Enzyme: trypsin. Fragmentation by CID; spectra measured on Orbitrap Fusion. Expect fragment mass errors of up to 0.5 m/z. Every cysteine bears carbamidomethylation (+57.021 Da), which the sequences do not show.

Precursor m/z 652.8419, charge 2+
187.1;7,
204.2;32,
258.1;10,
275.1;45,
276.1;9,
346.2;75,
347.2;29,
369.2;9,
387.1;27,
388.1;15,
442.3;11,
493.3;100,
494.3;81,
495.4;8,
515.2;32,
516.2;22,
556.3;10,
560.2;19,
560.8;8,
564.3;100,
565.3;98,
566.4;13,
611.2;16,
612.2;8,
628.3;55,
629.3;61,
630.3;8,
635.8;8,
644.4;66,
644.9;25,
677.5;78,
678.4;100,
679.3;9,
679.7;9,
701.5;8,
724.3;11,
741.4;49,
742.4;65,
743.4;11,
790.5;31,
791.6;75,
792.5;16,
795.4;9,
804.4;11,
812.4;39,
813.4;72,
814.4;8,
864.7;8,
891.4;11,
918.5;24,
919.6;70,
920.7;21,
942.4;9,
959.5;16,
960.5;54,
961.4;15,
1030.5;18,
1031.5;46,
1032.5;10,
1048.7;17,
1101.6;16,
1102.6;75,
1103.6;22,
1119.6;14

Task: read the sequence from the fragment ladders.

In neutral form, the 2+ precursor at m/z 652.8419 has a mass of 1303.669 Da.

Start at 19.018 (water plus a proton) and follow the y series from the C-terminus:
y2 204.2: +185.2 = maybe A + N, or G + K/Q; order not shown
y3 275.1: +70.9 = A
y4 346.2: +71.1 = A
y5 493.3: +147.1 = F
y6 564.3: +71.0 = A
y7 677.5: +113.2 = L/I
y8 790.5: +113.0 = L/I
y9 918.5: +128.0 = K/Q
How far from the last y ion to MH+? 386.2 = residues not identified by this step

The b ladder begins at 1.007 (a proton) and is read from the N-terminus:
b ion 187.1: +186.1 = maybe W, or A + D, or E + G, or S + V; order not shown
b ion 258.1: +71.0 = A
b ion 387.1: +129.0 = E
b ion 515.2: +128.1 = K/Q
b ion 628.3: +113.1 = L/I
b ion 741.4: +113.1 = L/I
b ion 812.4: +71.0 = A
b ion 959.5: +147.1 = F
b ion 1030.5: +71.0 = A
b ion 1101.6: +71.1 = A
MH+ minus water minus the last b ion: 185.1 = maybe A + N, or G + K/Q; order not shown

Sequence with mass gaps: <gap 186.1>AE(K/Q)LLAFAA<gap 185.2>. L is written for L/I.

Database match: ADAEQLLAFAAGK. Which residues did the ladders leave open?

186.1 = AD (calculated 186.064)
185.2 = GK (calculated 185.116)
Calculated mass 1303.677 Da; observed 1303.669 Da.

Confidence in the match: 99%
Matched peaks: 204.2 is y2+, 275.1 is y3+, 346.2 is y4+, 493.3 is y5+, 564.3 is y6+, 677.5 is y7+, 790.5 is y8+, 918.5 is y9+, 187.1 is b2+, 258.1 is b3+, 387.1 is b4+, 515.2 is b5+, 628.3 is b6+, 741.4 is b7+, 812.4 is b8+, 959.5 is b9+, 1030.5 is b10+, 1101.6 is b11+, 369.2 is b4-H2O+, 611.2 is b6-NH3+, 724.3 is b7-NH3+, 795.4 is b8-NH3+, 942.4 is b9-NH3+, 612.2 is b6-NH3+ iso1